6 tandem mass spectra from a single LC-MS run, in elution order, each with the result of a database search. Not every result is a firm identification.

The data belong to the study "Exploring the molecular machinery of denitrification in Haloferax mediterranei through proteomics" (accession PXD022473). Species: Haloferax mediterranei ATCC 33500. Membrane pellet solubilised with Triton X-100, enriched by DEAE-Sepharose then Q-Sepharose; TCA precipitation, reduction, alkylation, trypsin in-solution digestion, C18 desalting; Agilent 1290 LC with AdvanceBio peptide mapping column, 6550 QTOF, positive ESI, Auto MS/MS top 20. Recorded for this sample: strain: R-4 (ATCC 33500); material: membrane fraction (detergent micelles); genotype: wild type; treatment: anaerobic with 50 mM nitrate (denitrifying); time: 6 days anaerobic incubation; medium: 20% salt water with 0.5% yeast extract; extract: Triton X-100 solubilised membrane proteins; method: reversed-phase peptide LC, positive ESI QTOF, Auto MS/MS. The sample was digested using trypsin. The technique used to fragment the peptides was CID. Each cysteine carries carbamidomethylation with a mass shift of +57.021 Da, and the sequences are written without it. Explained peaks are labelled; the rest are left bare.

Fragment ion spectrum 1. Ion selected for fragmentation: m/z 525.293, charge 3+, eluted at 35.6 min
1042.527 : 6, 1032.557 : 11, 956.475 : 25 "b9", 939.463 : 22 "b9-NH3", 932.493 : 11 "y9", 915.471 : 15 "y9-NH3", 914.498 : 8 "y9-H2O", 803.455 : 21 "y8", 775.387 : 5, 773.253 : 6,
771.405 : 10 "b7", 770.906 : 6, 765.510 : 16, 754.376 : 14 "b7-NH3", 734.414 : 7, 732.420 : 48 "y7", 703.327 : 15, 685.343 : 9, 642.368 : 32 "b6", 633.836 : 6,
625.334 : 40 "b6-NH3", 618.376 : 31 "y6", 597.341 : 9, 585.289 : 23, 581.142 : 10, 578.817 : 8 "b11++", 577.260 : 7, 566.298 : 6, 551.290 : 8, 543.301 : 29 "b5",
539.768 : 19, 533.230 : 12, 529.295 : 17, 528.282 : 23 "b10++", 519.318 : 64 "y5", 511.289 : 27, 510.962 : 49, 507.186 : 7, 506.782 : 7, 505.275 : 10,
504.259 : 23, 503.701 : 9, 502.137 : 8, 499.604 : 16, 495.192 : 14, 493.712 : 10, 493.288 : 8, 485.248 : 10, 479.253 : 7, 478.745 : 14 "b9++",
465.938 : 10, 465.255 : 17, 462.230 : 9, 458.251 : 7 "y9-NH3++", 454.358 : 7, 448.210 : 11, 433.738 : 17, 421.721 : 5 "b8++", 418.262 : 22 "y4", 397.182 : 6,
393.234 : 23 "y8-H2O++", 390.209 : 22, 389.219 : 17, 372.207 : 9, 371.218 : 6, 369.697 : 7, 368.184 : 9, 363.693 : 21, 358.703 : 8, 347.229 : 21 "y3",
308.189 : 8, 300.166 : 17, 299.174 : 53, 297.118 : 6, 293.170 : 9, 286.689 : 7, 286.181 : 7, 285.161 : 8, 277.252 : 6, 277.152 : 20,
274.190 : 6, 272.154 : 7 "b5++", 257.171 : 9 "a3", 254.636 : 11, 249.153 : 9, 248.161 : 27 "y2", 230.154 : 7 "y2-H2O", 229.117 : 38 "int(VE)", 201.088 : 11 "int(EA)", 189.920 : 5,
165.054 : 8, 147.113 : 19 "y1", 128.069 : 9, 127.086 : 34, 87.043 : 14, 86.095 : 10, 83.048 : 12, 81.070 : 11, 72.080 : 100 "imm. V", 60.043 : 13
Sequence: RGASK[Carbamyl]VEANVTAVTK 90%
PTMs: carbamylation on K5; Monoisotopic mass: 1572.8584 Da; Order not shown by the fragments: R1-K5

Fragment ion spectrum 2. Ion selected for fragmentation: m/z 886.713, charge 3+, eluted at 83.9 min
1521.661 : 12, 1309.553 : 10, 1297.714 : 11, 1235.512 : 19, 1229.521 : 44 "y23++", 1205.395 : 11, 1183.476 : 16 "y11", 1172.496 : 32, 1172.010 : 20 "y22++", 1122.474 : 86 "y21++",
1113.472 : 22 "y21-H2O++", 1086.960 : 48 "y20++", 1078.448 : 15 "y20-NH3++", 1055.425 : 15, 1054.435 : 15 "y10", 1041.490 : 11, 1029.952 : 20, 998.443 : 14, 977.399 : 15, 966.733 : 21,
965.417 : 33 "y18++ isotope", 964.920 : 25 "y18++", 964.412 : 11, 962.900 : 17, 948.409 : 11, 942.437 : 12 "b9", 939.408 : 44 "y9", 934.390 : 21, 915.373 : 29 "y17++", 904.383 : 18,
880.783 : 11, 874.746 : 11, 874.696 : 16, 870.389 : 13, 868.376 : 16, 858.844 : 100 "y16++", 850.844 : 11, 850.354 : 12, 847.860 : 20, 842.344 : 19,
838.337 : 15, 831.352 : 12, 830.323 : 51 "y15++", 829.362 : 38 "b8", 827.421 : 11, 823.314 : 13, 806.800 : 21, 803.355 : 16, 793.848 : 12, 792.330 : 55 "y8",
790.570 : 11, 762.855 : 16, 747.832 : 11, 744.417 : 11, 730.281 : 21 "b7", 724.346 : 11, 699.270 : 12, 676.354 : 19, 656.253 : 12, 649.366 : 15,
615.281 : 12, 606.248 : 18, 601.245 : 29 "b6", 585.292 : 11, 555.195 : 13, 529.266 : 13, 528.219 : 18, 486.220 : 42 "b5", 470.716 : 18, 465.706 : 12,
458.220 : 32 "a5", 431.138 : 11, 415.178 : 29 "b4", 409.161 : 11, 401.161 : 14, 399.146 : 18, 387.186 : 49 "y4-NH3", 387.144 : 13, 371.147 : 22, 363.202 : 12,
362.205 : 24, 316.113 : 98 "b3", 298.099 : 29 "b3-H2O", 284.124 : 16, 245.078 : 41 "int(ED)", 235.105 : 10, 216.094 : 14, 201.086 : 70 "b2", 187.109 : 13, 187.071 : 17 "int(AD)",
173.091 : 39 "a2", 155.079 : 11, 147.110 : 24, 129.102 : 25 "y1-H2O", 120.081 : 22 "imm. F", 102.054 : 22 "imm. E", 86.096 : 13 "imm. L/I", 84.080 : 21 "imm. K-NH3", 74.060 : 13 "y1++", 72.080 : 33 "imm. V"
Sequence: AEDVADEVLGPDELEDFGDDTDAAK with a sodium ion in place of a proton (+21.982 Da) (unlocalised) 90%

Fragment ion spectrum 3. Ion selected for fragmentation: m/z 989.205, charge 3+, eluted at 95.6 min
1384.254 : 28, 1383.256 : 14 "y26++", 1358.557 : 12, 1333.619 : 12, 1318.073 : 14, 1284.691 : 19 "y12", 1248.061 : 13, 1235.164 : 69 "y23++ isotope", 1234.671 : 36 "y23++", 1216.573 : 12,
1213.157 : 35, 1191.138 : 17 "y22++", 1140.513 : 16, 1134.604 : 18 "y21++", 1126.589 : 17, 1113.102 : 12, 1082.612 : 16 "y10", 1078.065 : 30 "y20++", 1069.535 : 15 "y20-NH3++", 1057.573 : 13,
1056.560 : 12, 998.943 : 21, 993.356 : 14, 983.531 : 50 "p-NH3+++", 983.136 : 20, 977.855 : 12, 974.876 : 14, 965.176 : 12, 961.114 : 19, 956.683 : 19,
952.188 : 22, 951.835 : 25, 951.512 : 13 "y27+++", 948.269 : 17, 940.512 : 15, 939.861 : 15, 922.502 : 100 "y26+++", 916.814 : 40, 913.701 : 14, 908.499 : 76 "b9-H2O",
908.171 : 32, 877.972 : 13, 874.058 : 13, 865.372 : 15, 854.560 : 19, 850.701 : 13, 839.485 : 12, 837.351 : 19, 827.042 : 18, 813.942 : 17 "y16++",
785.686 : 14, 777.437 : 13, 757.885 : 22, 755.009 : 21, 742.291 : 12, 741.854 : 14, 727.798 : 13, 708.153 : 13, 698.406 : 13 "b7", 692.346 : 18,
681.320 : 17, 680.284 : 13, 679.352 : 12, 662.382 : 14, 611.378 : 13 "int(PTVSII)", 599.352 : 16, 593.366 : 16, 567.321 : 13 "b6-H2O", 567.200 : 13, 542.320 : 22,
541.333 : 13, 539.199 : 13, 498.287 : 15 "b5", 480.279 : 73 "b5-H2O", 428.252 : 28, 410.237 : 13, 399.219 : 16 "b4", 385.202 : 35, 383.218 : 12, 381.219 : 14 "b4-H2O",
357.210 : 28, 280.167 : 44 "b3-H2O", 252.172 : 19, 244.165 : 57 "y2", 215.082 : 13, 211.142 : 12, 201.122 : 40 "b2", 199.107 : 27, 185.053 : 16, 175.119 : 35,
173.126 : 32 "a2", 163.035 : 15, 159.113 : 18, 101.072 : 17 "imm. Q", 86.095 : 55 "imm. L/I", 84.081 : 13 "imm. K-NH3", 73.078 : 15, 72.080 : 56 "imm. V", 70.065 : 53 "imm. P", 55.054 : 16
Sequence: LSPTVSIIDIEK[Carbamyl]LGTASDPKDTIVGQPK 30%

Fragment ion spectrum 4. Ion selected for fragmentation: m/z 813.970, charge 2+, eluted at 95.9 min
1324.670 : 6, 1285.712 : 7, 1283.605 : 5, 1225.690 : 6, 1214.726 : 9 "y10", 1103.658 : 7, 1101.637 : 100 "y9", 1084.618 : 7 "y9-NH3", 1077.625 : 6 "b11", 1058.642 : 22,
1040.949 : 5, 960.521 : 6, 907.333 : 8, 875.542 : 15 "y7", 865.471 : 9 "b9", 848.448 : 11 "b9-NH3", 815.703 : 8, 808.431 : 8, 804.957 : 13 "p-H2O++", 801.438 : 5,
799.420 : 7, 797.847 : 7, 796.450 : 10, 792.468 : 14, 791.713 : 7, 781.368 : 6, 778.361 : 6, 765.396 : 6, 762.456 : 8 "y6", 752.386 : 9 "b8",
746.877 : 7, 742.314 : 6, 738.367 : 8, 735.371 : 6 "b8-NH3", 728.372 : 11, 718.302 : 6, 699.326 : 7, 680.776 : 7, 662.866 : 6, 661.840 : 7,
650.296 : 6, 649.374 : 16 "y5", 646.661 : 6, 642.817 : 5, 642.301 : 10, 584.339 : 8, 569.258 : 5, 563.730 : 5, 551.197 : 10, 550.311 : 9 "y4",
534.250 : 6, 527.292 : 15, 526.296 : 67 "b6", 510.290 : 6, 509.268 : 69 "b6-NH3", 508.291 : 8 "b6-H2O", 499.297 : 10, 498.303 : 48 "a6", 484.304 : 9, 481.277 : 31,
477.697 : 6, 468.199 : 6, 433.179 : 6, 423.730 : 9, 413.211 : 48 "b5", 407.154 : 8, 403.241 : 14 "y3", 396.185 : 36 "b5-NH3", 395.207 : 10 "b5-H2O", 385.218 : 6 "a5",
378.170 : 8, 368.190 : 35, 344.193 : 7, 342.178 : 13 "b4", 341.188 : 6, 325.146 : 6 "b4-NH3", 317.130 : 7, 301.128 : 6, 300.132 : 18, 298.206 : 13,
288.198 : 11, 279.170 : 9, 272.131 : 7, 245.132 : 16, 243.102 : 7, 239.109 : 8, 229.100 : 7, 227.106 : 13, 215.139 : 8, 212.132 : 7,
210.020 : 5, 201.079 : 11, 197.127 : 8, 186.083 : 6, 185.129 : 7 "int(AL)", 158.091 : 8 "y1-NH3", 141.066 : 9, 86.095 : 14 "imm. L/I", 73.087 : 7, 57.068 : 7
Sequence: LGGNALPELIVFGK[Carbamyl]R 90%
PTMs: carbamylation on K14; Monoisotopic mass: 1625.9253 Da; Order not shown by the fragments: L1-N4, P7-E8, G13-R15

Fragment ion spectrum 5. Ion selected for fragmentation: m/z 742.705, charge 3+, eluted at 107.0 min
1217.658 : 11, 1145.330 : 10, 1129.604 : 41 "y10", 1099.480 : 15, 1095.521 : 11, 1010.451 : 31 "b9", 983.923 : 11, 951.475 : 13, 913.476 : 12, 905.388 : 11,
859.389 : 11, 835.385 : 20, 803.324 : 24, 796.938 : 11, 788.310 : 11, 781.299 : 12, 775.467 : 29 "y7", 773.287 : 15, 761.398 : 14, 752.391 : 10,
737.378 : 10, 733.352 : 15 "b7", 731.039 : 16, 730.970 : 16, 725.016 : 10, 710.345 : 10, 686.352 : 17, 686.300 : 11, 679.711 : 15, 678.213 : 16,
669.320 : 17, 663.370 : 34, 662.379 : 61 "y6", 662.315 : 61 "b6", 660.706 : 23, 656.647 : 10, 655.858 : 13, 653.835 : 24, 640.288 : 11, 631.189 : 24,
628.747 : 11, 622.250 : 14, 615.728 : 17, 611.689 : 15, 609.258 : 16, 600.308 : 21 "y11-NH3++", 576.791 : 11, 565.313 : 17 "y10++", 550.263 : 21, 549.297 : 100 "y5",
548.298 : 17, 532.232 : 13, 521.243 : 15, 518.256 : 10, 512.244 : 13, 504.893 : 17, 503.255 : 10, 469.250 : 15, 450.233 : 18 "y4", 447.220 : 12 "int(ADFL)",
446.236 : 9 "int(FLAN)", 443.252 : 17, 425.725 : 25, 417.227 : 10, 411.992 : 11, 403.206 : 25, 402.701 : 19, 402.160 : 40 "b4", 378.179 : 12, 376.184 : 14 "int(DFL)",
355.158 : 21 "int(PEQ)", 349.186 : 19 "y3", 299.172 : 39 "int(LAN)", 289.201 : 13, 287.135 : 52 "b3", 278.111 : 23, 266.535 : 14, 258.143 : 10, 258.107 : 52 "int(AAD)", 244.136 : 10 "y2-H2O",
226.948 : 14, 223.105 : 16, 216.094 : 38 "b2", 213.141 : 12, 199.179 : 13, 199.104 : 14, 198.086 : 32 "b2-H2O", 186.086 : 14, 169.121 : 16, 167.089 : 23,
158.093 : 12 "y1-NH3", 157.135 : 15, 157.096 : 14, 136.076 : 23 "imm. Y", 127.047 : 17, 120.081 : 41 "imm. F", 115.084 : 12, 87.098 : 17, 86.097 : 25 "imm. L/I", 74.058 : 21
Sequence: [Carbamyl]-TAADFLANYSPEQILVTSSR 90%
PTMs: carbamylation on the N-terminus; Monoisotopic mass: 2225.0964 Da; Order not shown by the fragments: T1-A2, F5-L6, N8-Y9, P11-Q13, S18-R20

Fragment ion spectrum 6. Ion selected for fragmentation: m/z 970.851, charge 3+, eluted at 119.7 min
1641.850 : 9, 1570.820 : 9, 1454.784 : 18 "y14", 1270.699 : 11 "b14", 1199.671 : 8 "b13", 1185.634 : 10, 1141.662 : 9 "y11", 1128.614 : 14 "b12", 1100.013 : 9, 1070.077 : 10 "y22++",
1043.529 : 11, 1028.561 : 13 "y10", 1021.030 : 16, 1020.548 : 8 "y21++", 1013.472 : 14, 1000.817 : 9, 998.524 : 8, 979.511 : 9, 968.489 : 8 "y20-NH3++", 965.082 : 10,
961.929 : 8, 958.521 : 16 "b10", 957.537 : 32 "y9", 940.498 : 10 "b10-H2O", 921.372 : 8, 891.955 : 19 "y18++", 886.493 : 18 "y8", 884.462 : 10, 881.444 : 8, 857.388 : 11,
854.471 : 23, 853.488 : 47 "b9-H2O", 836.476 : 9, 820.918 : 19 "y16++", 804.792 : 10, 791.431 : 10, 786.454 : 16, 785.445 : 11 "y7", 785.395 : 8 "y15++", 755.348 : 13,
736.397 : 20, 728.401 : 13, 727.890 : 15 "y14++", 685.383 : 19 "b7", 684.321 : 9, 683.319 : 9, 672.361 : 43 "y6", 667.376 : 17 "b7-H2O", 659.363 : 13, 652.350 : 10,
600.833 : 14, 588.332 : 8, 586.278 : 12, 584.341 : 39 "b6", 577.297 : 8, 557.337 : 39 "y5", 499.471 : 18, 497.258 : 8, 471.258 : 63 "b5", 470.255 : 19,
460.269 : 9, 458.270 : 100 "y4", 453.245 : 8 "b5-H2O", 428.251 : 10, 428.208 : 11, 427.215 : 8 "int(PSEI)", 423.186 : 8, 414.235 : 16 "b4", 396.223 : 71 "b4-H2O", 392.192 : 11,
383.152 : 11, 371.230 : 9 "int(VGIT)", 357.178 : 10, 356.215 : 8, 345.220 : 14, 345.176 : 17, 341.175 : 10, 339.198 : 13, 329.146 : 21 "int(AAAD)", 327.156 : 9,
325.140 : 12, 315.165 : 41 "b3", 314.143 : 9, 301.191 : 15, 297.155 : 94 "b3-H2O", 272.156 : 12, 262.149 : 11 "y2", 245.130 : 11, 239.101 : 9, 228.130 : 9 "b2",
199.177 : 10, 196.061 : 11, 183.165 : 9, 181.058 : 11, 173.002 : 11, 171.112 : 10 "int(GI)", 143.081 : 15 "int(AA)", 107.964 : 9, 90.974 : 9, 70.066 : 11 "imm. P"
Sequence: [Carbamyl]-LASVGITSVSGLAAADPSEIAATIDVPVSR 90%
PTMs: carbamylation on the N-terminus; Monoisotopic mass: 2909.5346 Da; Order not shown by the fragments: L1-A2, G11-L12, P17-E19, P27-V28, S29-R30